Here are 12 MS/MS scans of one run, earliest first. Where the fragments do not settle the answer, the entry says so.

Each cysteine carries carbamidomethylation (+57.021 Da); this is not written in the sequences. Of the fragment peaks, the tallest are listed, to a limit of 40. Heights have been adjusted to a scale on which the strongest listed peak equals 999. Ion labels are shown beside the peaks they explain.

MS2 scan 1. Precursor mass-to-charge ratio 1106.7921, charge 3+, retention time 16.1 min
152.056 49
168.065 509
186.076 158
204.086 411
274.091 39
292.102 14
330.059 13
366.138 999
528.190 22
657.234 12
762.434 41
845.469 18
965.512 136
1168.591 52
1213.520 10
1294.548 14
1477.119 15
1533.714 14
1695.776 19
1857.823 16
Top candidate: no peptide assigned
Precursor neutral mass: 3317.354 Da

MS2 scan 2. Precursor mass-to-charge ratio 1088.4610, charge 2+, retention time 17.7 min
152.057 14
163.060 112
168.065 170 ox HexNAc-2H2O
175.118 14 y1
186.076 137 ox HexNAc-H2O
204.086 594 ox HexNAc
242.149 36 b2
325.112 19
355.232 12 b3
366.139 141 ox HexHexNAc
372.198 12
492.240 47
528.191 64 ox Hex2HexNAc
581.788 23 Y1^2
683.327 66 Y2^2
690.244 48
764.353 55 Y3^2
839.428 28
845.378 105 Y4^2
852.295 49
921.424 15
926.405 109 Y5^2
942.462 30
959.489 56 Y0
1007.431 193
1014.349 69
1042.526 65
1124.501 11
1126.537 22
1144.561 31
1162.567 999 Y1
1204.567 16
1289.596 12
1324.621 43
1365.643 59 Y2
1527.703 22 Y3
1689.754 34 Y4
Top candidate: LQLSNDN[+1216.4229]R (prob. 90%)
Precursor error: +0.6 ppm; Bond coverage: 3 of 7; Precursor neutral mass: 2174.907 Da; Stretches of unproven order: L1-Q2, S4-N7

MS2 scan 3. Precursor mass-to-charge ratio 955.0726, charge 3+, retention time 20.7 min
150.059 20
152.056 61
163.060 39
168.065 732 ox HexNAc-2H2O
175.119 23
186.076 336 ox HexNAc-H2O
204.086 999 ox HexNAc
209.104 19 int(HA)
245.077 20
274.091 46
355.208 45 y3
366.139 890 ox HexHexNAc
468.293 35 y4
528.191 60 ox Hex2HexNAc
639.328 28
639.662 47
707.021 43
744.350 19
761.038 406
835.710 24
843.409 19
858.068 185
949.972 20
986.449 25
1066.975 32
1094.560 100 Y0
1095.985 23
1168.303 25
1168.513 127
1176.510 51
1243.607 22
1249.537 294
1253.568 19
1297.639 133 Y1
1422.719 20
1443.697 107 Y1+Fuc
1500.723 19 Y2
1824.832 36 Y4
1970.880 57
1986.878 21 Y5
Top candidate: NYSYVIHAK carrying about 1769 Da of N-glycan of unsettled composition (prob. 90%)
Precursor neutral mass: 2862.196 Da

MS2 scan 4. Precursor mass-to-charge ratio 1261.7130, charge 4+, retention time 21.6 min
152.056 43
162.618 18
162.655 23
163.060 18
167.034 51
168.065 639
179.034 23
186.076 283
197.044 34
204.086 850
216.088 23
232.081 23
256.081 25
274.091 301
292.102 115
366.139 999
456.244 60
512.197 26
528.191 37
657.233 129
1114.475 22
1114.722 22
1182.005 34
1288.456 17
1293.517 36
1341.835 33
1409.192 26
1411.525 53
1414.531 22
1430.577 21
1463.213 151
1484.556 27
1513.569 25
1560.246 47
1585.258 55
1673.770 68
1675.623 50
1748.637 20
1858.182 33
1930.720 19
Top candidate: unknown
Precursor neutral mass: 5042.823 Da

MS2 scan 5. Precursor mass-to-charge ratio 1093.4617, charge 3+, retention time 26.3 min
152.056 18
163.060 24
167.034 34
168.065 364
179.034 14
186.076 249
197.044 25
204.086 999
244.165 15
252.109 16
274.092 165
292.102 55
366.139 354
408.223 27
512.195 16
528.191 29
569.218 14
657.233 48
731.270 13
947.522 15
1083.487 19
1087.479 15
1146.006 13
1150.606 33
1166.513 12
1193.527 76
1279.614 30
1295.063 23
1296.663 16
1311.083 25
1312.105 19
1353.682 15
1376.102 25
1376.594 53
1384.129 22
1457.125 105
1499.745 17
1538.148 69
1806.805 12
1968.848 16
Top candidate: unassigned
Precursor neutral mass: 3277.363 Da

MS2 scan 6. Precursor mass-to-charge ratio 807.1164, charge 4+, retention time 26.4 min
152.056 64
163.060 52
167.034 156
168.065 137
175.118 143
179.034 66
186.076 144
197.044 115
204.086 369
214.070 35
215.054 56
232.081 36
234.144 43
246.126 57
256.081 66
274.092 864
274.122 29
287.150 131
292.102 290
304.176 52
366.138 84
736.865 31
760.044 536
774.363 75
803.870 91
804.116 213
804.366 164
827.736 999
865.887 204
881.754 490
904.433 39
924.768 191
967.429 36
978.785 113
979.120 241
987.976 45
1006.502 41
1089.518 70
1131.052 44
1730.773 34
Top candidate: no peptide assigned
Precursor neutral mass: 3224.436 Da

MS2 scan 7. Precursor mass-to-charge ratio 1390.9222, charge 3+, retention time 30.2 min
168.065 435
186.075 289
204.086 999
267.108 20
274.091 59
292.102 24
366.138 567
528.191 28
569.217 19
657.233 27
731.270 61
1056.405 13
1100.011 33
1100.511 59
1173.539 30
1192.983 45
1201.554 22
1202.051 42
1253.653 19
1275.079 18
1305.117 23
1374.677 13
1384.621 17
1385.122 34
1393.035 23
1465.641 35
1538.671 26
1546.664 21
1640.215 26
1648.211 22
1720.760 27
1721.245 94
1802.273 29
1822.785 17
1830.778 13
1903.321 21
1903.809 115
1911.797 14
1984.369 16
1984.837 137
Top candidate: no reliable match
Precursor neutral mass: 4169.745 Da

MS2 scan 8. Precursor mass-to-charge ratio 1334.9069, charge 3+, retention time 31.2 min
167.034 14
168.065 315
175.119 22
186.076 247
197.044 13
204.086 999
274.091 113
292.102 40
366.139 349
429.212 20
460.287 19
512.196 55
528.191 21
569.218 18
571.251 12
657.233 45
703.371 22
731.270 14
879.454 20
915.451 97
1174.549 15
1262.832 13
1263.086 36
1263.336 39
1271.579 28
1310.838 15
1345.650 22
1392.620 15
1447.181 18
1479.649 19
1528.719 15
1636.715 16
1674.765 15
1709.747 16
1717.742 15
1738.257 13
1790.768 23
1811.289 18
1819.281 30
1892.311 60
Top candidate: unassigned
Precursor neutral mass: 4001.699 Da

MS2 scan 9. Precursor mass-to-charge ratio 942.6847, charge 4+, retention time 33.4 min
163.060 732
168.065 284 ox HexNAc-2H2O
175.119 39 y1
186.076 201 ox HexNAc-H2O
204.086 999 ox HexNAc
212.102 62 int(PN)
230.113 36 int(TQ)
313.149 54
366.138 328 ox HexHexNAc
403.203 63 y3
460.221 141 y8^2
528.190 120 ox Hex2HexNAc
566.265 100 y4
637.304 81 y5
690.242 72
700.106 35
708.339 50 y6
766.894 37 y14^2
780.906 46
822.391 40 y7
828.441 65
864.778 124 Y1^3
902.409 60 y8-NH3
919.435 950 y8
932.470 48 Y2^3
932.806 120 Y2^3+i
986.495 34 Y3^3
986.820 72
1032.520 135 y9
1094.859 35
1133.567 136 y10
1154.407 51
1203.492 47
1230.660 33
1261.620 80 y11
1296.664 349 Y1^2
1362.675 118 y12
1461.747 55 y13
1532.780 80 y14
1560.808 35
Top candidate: VN[+1378.4757]LTTNTIAVTQTLPNAAYNNR (prob. 90%)
Precursor error: -1.5 ppm; Bond coverage: 13 of 21; Precursor neutral mass: 3766.710 Da; Stretches of unproven order: V1-I8

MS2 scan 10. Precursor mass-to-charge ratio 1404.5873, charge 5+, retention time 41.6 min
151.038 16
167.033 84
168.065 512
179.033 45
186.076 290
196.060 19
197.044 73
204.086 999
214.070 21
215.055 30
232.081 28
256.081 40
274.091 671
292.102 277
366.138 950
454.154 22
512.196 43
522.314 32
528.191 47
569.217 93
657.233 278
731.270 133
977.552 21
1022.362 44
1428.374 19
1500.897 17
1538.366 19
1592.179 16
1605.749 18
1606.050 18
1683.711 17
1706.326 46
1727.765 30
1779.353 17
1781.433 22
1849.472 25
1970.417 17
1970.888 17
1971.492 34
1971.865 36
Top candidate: unknown
Precursor neutral mass: 7017.900 Da

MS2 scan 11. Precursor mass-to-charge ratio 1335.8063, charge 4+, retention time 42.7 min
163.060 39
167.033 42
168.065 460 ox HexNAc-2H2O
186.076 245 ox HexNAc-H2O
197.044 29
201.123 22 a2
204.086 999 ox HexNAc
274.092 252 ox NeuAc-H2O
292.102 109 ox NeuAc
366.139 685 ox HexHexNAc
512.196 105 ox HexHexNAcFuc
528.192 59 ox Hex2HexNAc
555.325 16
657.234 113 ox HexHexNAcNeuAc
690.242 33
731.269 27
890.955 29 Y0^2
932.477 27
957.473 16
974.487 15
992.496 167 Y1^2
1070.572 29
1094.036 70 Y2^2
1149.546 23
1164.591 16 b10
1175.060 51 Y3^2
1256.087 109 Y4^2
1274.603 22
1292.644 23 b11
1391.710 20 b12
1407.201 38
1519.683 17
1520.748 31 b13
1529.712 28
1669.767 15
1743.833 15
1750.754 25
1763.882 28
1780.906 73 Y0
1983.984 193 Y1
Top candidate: DLQSLEDILHQVENK plus an N-glycan near 3559 Da; its composition is open (prob. 90%)
Precursor neutral mass: 5339.196 Da

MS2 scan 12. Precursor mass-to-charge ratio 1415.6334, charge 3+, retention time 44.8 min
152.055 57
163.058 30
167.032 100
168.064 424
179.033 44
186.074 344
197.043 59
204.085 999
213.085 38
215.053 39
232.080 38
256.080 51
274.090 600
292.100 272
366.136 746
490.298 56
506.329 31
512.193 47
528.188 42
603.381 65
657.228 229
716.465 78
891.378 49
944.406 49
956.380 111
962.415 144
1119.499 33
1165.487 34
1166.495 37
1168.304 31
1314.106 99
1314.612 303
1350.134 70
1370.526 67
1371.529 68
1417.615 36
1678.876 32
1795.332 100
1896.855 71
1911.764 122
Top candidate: no confident match
Precursor neutral mass: 4243.878 Da

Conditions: Protein cleavage by trypsin. The fragmentation method was HCD.